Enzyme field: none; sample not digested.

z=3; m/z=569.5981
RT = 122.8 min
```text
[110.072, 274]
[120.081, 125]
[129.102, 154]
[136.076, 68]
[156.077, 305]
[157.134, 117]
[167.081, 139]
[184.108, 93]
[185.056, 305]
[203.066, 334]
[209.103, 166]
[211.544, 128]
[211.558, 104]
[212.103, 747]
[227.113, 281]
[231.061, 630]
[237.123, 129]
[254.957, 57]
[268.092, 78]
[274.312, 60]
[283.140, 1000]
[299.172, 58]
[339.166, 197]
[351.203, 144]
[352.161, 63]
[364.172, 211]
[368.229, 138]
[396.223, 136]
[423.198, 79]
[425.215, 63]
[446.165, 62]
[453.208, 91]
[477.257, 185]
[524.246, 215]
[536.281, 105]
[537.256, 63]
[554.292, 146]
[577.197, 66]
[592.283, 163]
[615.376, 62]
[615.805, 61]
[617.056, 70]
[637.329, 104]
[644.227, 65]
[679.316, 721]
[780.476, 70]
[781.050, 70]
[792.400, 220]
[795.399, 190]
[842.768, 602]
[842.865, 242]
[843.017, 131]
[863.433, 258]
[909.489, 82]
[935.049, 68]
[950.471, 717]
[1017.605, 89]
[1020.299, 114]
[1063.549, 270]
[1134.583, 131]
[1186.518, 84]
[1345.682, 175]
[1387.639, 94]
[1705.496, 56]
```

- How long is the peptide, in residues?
  Number of residues: 16.

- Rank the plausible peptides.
  #1 DDMPNALSALSDLHAH - very strong, 99%

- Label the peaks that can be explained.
  Imm-H at 110.072 | y1 at 156.077 | internal PN-CO at 184.108 | a2 at 203.066 | y2-H2O at 209.103 | internal PN at 212.103 | y2 at 227.113 | b2 at 231.061 | internal PNA at 283.140 | internal NAL at 299.172 | y3 at 364.172 | internal PNAL at 396.223 | internal SDLH at 453.208 | y4 at 477.257 | internal PNALSA at 554.292 | y5 at 592.283 | y12-H2O++ at 615.805 | b6 at 644.227 | y6 at 679.316 | y7 at 792.400 | y8 at 863.433 | y9 at 950.471 | y10 at 1063.549 | y11 at 1134.583 | y13 at 1345.682

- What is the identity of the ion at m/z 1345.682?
  At m/z 1345.682: y13, corresponding to the last 13 residues (PNALSALSDLHAH), charge 1+.

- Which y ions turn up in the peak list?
  y1, y2, y3, y4, y5, y6, y7, y8, y9, y10, y11 and y13.

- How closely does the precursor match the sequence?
  The m/z calculates to 569.5983, so the error is -0.3 ppm.